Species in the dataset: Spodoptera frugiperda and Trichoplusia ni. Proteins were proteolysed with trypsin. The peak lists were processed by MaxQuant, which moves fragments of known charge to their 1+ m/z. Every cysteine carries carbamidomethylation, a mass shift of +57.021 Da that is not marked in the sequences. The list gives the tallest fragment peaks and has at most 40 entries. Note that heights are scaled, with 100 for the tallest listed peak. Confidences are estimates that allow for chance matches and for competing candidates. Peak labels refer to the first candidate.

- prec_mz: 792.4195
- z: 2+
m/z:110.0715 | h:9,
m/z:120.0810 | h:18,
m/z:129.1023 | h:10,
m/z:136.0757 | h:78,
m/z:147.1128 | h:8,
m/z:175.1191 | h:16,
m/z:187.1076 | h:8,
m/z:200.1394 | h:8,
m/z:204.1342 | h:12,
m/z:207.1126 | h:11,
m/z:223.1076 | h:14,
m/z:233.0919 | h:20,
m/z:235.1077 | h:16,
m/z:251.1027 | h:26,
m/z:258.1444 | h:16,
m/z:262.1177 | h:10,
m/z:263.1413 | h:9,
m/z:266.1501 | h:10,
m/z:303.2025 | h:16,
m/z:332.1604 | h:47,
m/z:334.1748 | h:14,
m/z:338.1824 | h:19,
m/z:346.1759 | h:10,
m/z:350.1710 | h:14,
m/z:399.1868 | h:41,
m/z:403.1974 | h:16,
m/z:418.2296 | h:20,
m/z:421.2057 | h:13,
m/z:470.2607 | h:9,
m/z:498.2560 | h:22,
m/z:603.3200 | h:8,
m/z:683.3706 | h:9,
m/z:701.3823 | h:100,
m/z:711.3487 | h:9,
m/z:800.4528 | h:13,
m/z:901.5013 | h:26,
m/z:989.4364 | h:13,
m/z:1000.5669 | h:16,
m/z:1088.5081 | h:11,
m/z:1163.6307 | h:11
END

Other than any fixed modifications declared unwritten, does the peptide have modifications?
None to report.

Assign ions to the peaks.
y1 +K at 147.11, y2 +G at 204.13, y3 +V at 303.20, y4 +D at 418.23, y7 +PSV at 701.38, y8 +V at 800.45, y9 +T at 901.50, y10 +V at 1000.57, y11 +Y at 1163.63, b2 +YS at 251.10, b3 +V at 350.17, b4 +A at 421.21, y1-H2O at 129.10, y2-NH3 at 187.11, y7-H2O at 683.37, b2-H2O at 233.09, b3-H2O at 332.16, b4-H2O at 403.20, a2 at 223.11, int. AY-CO at 207.11, int. AY at 235.11, int. SVA at 258.14, int. YV at 263.14, int. VAY at 334.17, int. PSVD at 399.19, int. PSVDV at 498.26, Imm-Y at 136.08

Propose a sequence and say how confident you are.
{"YSVAYVTVPSVDVGK": 0.99}